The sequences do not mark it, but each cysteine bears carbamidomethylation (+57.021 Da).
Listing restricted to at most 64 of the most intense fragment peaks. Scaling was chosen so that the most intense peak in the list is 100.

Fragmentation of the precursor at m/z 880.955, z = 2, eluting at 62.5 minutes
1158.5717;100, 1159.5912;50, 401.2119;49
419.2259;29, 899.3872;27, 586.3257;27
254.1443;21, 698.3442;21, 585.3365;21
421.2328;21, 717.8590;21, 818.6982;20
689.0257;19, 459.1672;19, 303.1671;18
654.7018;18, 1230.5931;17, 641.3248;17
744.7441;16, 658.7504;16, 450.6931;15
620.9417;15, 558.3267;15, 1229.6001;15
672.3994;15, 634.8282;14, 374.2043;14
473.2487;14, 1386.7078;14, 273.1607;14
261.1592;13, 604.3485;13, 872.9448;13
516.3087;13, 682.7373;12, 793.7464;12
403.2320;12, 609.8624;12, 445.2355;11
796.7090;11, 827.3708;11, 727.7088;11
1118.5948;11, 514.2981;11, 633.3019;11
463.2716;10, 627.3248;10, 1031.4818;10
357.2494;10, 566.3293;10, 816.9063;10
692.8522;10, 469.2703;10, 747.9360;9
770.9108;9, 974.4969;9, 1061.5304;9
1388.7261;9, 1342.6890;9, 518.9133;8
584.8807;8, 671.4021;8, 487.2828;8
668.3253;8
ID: IFASIAPSIYGHEDIK
Estimated confidence: secure
Mods: none
Calculated monoisotopic mass: 1759.9145 Da
Share of listed intensity explained: 32%
Bond coverage: 9 of 15
Protein match: DNA replication licensing factor MCM2 (MCM2, A0AAA9RUK3)
Neutral mass: 1759.895 Da
Peak labels: b2 at 261.16 | b4-H2O at 401.21 | b4 at 419.23 | b5-H2O at 514.30 | b6-H2O at 585.34 | y5 at 641.32 | y6 at 698.34 | y8 at 974.50 | y9 at 1061.53 | y10 at 1158.57 | y11 at 1229.60 | y11+i at 1230.59 | y12 at 1342.69 | b13 at 1386.71

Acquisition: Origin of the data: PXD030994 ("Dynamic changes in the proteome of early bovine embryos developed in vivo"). The sample was obtained from Bos taurus. Experimental condition: strain: Holstein (donor dams); material: pooled embryos; setting: developed in vivo; time: 8-12 cell stage. The proteins were cleaved with trypsin. Instrument | timsTOF Pro.